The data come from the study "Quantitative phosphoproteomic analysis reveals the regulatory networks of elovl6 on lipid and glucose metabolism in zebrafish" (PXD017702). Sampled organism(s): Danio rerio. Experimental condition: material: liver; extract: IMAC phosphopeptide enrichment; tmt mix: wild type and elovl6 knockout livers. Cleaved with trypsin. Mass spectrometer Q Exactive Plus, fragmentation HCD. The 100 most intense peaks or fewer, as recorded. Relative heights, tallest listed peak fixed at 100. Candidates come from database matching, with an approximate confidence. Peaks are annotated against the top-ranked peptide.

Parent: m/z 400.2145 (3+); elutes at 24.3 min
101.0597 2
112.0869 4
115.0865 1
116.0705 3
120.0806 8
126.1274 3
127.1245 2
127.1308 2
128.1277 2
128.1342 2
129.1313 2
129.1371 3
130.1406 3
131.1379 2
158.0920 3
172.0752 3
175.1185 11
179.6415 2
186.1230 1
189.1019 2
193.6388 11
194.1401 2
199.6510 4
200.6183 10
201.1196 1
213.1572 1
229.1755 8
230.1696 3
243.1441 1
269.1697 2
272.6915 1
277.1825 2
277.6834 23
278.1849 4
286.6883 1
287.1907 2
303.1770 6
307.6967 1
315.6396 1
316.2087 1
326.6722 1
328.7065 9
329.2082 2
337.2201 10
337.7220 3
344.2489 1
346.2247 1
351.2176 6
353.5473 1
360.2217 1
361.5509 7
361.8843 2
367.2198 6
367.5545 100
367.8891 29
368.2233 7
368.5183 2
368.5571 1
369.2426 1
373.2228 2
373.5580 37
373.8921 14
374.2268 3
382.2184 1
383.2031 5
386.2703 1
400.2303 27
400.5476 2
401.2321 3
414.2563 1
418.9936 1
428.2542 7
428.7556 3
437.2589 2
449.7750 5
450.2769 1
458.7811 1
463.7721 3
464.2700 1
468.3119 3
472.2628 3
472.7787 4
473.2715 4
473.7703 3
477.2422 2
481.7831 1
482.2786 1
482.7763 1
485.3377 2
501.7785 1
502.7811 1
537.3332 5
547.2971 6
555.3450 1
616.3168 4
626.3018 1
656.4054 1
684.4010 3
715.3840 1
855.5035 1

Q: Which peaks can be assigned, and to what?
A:
175.1185  y1 +R
303.1770  y3 +GA
200.6183  y4(2+) +P
547.2971  y5 +F
386.2703  b1 +[TMT6plex]-R
193.6388  b1(2+)
485.3377  b2 +V
326.6722  b3(2+) +S[Phospho]
477.2422  b6(2+) +FPG
158.0920  y1-17
382.2184  y4-18
383.2031  y4-17
616.3168  y6-98
715.3840  y7-98
468.3119  b2-17
277.6834  b3-98(2+)
351.2176  b4-98(2+)
855.5035  b6-98
428.2542  b6-98(2+)
463.7721  b7-98(2+)
367.5545  parent-98(3+)
112.0869  immonium R-17
120.0806  immonium F
230.1696  intact tag
126.1274  reporter ion
127.1245  reporter ion
127.1308  reporter ion
128.1277  reporter ion
128.1342  reporter ion
129.1313  reporter ion
129.1371  reporter ion
130.1406  reporter ion
131.1379  reporter ion
194.1401  b1(2+) iso1
201.1196  y4(2+) iso1
278.1849  b3-98(2+) iso1
367.8891  parent-98(3+) iso1
368.2233  parent-98(3+) iso2
368.5571  parent-98(3+) iso3
428.7556  b6-98(2+) iso1
464.2700  b7-98(2+) iso1

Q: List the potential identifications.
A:
1. [TMT6plex]-RVS[Phospho]FPGAR | 99%

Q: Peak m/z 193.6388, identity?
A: That's b1(2+) at m/z 193.6388, in other words the first residue (R), charge 2+.

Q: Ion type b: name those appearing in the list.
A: b1, b2, b3 and b6.

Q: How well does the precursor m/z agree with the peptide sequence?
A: Calc. m/z 400.2147, error -0.5 ppm.

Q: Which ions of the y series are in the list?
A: y1, y3, y4 and y5.